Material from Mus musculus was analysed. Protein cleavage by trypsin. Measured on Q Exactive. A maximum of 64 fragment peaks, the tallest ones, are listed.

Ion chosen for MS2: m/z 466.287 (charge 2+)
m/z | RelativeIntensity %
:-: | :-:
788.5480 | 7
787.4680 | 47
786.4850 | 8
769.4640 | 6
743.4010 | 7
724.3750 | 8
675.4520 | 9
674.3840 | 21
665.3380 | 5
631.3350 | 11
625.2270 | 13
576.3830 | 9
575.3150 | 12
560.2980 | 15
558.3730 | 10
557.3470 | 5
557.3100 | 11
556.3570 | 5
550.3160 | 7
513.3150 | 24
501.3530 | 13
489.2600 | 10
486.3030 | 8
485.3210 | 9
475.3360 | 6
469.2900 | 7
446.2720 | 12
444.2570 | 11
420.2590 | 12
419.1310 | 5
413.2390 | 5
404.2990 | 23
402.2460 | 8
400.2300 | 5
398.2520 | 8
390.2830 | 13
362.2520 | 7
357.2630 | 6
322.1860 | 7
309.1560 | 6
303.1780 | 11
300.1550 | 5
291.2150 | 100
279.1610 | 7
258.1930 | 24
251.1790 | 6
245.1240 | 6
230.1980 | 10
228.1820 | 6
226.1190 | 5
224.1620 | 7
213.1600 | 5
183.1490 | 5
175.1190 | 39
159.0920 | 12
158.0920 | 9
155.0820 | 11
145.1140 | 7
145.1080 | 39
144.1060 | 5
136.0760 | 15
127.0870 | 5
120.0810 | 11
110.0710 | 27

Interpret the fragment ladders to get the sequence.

Given a precursor m/z of 466.287 and a charge of 2+, the neutral mass equals 930.559 Da.

y-ion ladder, read starting at the C-terminus, from H2O plus a proton (19.018):
y1 175.1190: +156.1012 = R
y? 446.2720: +271.1530 = an unread stretch
y? 575.3150: +129.0430 = E
y? 674.3840: +99.0690 = V
From: last y ion; to: whole peptide (MH+); difference: 257.18 = L/I with the terminal +144.10

From a start of one proton (1.007), the b ions read from the N-terminal end:
b1 258.1930: +257.1857 = L/I with the terminal +144.10
b2 357.2630: +99.0700 = V
b3 486.3030: +129.0400 = E
b4 557.3470: +71.0440 = A
Subtract the last b ion from the whole peptide (MH+, less water): 356.21 = an unread stretch

Between the cleavages of b 557.3470 and y 175.1190, by the precursor mass: 200.11 = a gap that fits L/I + S, or T + V (order open)

The steps fix (+144.10)-LVEA[gap 200.11]R, where a mass stands for residues that they leave open. L stands for leucine or isoleucine, which have the same mass.

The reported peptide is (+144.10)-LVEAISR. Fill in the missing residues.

The gap of 200.11 is IS, calculated 200.116.
Its calculated mass is 930.562 Da, and the precursor gives 930.559.

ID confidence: fairly confident, 95%
Ions assigned: cleaved tag at 145.11, y1-NH3 at 158.09, y1 at 175.12, a1 at 230.20, y2-NH3 at 245.12, b1 at 258.19, int. VEA at 300.16, b2 at 357.26, int. VEAI at 413.24, y4 at 446.27, b3 at 486.30, y5-H2O at 557.31, b4 at 557.35, y5 at 575.32, y6 at 674.38